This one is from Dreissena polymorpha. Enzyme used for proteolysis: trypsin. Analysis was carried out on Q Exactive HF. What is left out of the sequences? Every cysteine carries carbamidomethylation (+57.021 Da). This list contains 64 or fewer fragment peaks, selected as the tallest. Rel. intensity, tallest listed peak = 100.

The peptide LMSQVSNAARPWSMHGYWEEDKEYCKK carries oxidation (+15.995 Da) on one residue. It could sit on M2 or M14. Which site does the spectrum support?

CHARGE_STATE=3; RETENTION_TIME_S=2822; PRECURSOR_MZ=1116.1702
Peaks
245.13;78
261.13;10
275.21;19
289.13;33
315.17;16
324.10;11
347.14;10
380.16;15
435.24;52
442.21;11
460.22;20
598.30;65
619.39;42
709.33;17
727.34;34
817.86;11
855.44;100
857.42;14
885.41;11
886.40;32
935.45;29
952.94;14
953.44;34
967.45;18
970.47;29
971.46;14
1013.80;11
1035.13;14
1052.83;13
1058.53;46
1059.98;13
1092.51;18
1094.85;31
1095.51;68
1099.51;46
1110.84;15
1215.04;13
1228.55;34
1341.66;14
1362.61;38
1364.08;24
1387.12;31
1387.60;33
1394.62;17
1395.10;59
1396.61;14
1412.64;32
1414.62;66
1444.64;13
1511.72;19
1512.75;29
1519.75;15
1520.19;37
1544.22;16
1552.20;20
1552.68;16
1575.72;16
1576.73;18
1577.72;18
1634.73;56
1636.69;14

The site of modification is M14; the peptide is LMSQVSNAARPWSM(ox)HGYWEEDKEYCKK. The ion evidence from b2 at 245.13, b4 at 460.22 and b10 at 1058.53 matches a modified M14 and not a modification on M2.

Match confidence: confident
Identified fragments:
245.13 b2
275.21 y2
289.13 CK internal
315.17 SQV internal
324.10 YC internal
347.14 MSQ internal
435.24 y3
442.21 b4-H2O
460.22 b4
598.30 y4
709.33 y5-H2O
727.34 y5
817.86 y12++
855.44 y6
885.41 b16++
886.40 y13++
953.44 y7-NH3
970.47 y7
1058.53 b10
1059.98 b18++
1094.85 prec-CH4SO+++
1099.51 y8
1228.55 y9
1341.66 b12
1394.62 y22++
1396.61 y10-H2O
1414.62 y10
1575.72 b14
1576.73 b14 13C
1577.72 y11
1634.73 y12